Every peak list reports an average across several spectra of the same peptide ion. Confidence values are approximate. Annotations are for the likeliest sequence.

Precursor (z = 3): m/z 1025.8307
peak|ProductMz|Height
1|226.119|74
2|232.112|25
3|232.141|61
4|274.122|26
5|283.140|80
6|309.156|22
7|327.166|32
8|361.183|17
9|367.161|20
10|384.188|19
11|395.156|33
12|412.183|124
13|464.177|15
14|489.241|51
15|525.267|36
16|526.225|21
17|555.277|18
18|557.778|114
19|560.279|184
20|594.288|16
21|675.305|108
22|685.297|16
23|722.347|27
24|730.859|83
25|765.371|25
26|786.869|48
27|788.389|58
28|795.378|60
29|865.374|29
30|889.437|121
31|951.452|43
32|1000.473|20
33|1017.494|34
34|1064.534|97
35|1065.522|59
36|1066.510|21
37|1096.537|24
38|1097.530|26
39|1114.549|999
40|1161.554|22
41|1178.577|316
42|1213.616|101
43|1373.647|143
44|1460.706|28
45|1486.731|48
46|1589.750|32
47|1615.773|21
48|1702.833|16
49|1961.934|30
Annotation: 232.14 y2, 361.18 y3, 489.24 y5, 560.28 y6, 675.31 y7, 788.39 y8, 889.44 y9, 1017.49 y10, 1114.55 y11, 557.78 y11 2+, 1213.62 y12, 1373.65 y13, 1486.73 y14, 1615.77 y15, 765.37 b7, 951.45 b8, 1064.53 b9, 1178.58 b10, 1460.71 b13, 730.86 b13 2+, 1589.75 b14, 795.38 b14 2+, 1702.83 b15, 1961.93 b17, 1000.47 y10-NH3, 1096.54 y11-H2O, 1097.53 y11-NH3, 1161.55 b10-NH3, 722.35 b13-NH3 2+, 786.87 b14-NH3 2+, 226.12 internal-PQ, 274.12 internal-LC[Carbamidomethyl], 283.14 internal-PNA, 309.16 internal-PQT-H2O, 327.17 internal-PQT, 395.16 internal-PHC[Carbamidomethyl], 412.18 internal-PNAE, 525.27 internal-PNAEL, 555.28 internal-PQTID, 685.30 internal-PNAELC[Carbamidomethyl], 1065.52 b9 13C, 1066.51 b9 13C2
Sequences that fit:
#1 ISIGPHC[Carbamidomethyl]WLNPNAELC[Carbamidomethyl]VPQTIDAGAEGR [99%]
Modified residues: carbamidomethylation on C7 and carbamidomethylation on C16 | Calculated monoisotopic mass: 3074.4702 Da | Share of listed intensity explained: 96% | Backbone bonds with an ion: 17 of 27 | Residues the ladder does not order: I1-C7, P11-A13, G24-A25, G27-R28

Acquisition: Sample from Escherichia coli. MS2 fragmentation method: HCD.